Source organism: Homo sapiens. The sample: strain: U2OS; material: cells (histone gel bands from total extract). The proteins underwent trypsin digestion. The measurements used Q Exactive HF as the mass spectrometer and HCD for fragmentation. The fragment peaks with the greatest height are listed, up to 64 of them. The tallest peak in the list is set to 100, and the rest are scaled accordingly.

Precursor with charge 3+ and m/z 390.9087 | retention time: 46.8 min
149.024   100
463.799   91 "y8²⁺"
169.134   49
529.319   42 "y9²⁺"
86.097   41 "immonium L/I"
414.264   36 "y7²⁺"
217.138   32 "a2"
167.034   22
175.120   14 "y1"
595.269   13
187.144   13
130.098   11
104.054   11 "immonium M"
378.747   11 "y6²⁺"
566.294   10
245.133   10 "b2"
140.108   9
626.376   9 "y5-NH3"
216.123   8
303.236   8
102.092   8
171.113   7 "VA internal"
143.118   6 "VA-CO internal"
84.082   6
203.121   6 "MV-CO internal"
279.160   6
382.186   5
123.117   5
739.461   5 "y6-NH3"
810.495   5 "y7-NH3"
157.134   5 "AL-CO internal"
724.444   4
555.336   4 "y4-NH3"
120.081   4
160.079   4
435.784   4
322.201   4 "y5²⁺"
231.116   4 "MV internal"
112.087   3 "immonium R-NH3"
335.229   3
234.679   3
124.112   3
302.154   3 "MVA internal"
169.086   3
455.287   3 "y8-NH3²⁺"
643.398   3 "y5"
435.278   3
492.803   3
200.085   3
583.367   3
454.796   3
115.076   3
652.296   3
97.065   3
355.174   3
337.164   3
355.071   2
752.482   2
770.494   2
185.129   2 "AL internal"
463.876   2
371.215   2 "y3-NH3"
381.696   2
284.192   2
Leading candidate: LMVALAK[Propionyl]GRR - 90%
Formula: C51H95N17O12S
Calculated mass: 1169.7067 Da
Precursor error: -2.1 ppm
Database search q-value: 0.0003
Precursor neutral mass: 1169.704 Da
Order not fixed by the main ion series: A6-R9